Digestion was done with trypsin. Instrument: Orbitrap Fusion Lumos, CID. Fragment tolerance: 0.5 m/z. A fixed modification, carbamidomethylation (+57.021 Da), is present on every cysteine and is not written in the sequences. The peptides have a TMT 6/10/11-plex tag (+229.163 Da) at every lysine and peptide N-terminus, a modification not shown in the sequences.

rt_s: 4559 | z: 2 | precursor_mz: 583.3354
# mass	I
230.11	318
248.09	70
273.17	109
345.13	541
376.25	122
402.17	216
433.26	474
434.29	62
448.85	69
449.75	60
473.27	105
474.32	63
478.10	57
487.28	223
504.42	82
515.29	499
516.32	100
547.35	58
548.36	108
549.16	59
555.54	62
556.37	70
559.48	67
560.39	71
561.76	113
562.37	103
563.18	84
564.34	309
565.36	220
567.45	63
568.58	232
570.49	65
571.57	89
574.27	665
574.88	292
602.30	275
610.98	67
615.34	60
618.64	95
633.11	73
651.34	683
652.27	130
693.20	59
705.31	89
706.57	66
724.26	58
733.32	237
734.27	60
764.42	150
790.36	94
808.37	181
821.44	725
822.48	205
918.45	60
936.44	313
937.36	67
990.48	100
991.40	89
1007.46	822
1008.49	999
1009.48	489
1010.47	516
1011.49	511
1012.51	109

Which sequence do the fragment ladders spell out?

Neutral mass 1164.656 Da (precursor m/z 583.3354, 2+).

The y-ion series, read from the C-terminus, with a start of 19.018 (water plus a proton):
y1 376.25: +357.23 = K(+229.16)
y2 433.26: +57.01 = G
y3 564.34: +131.08 = M
y4 651.34: +87.00 = S
y5 764.42: +113.08 = L/I
y6 821.44: +57.02 = G
End of the y ladder to MH+: 344.22 = D with the terminal +229.16

b series | from N-terminus | start H+ (1.007):
b1 345.13: +344.12 = D with the terminal +229.16
b2 402.17: +57.04 = G
b3 515.29: +113.12 = L/I
b4 602.30: +87.01 = S
b5 733.32: +131.02 = M
b6 790.36: +57.04 = G
Last b -> MH+ - H2O (whole peptide): 357.29 = K(+229.16)

This spectrum was matched to DGLSMGK, which has a computed mass of 1164.658 Da. The ladders do not distinguish L from I.

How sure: 0.99
Interpreted peaks: y1 = 376.25; y2 = 433.26; y3 = 564.34; y4 = 651.34; y5 = 764.42; y6 = 821.44; b1 = 345.13; b2 = 402.17; b3 = 515.29; b4 = 602.30; b5 = 733.32; b6 = 790.36; y3-NH3 = 547.35; a3 = 487.28; a5 = 705.31; prec-H2O^2+ = 574.27; y2 13C = 434.29; b3 13C = 516.32; y4 13C = 652.27; b5 13C = 734.27; y6 13C = 822.48